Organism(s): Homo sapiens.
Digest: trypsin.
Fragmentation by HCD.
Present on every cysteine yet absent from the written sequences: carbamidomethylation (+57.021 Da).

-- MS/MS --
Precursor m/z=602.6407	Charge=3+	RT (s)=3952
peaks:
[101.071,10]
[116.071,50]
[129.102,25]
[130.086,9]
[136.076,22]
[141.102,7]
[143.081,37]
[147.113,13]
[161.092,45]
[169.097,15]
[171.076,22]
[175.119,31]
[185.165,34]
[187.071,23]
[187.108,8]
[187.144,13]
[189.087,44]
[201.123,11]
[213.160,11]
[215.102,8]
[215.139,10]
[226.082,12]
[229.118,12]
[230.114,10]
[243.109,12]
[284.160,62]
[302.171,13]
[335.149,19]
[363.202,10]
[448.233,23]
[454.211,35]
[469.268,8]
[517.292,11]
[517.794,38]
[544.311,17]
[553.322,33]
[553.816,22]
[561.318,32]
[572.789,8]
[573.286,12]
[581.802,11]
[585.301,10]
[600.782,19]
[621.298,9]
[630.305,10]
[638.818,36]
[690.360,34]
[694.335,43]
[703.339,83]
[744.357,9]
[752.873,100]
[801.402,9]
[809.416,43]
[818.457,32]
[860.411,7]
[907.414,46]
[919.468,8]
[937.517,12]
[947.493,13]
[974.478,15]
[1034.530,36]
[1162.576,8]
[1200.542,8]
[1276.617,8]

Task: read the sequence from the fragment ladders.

Precursor at m/z 602.6407 and 3+, hence neutral mass 1804.900 Da.

Starting from water plus a proton (19.018), the y series reads from the C-terminus:
y1 175.119: +156.101 = R
y2 335.149: +160.030 = C(+57.02)
y3 448.233: +113.084 = L/I
y4 561.318: +113.085 = L/I
y5 690.360: +129.042 = E
y6 818.457: +128.097 = K
y7 947.493: +129.036 = E
y8 1034.530: +87.037 = S
y9 1162.576: +128.046 = Q
y10 1276.617: +114.041 = N
What remains between the final y ion and the whole peptide (MH+)? 529.29 = a gap (residues unknown)

With a proton (1.007) as the starting point, the b ladder from the N-terminus reads:
b2 189.087: +188.080 = possibly G + M, or S + T (order not shown)
b3 302.171: +113.084 = L/I

Joining the ladders at b 302.171 and y 1276.617: 228.13 = possibly D + L/I, or E + V (order not shown)

From these steps alone: <188.080>L<228.13>NQSEKELLCR. L stands for leucine or isoleucine, which have the same mass.

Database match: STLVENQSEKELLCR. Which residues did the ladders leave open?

ST weighs 188.080, for the gap of 188.080.
VE weighs 228.111, for the gap of 228.13.
Total: 1804.899 Da calculated, 1804.900 Da from the precursor.

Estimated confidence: almost certain, 99%
Ion assignments: immonium Q (101.07), a2 (161.09), b2-H2O (171.08), y1 (175.12), internal-LV-CO (185.17), internal-TL-CO (187.14), b2 (189.09), internal-VE-CO (201.12), internal-LV (213.16), internal-TL (215.14), internal-VE (229.12), internal-NQ (243.11), b3-H2O (284.16), b3 (302.17), y2 (335.15), y3 (448.23), y4 (561.32), y9-H2O(2+) (572.79), y9-NH3(2+) (573.29), y9(2+) (581.80), y10-NH3(2+) (630.31), y10(2+) (638.82), y5 (690.36), y11-H2O(2+) (694.34), y11(2+) (703.34), y12-NH3(2+) (744.36), y12(2+) (752.87), y13(2+) (809.42), y6 (818.46), y7 (947.49), y8 (1034.53), y9 (1162.58), y10 (1276.62)